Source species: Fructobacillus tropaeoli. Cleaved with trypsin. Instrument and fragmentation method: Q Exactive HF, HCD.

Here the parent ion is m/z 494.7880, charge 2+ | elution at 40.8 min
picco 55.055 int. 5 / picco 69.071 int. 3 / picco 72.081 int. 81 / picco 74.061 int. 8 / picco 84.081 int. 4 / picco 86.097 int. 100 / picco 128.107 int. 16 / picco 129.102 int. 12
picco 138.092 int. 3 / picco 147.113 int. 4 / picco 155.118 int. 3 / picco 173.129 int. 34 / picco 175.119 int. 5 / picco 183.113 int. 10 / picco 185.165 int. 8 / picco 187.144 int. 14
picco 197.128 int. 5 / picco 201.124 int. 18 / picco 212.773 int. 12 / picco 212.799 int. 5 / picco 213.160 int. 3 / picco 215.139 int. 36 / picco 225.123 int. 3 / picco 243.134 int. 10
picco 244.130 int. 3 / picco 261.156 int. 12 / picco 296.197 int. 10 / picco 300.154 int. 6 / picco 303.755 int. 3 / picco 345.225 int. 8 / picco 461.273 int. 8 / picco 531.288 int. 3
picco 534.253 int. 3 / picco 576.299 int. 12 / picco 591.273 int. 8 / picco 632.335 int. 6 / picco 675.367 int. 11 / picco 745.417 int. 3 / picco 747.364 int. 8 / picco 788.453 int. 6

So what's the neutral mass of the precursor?
Evaluating 2 × (m/z − 1.00728) gives 987.561 Da.

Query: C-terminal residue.
That is lysine (K).

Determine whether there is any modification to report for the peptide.
No modification to report.

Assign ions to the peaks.
ion	m/z
y1	147.113
y2	261.156
y4	461.273
y5	576.299
y6	675.367
y7	788.453
b2	201.124
y1-H2O	129.102
y2-NH3	244.130
b2-H2O	183.113
b3-H2O	296.197
a2	173.129
LV-CO internal	185.165
TL-CO internal	187.144
TL-H2O internal	197.128
LV internal	213.160
TL internal	215.139
Imm-V	72.081
Imm-T	74.061
Imm-K-NH3	84.081
Imm-L/I	86.097

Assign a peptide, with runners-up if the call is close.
{"VTLVDSLNK": "99%"}

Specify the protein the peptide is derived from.
Ribosomal RNA small subunit methyltransferase G (rsmG, A0ABM9N0E5), residues 100 to 108 (not unique: other genes encoding it, 1).

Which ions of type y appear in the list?
y1, y2, y4, y5, y6 and y7.

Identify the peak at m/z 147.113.
m/z 147.113 is due to y1, that is, the last residue (K), charge 1+.

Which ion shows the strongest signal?
Peak m/z 86.097 -> Imm-L/I: the immonium ion of leucine or isoleucine.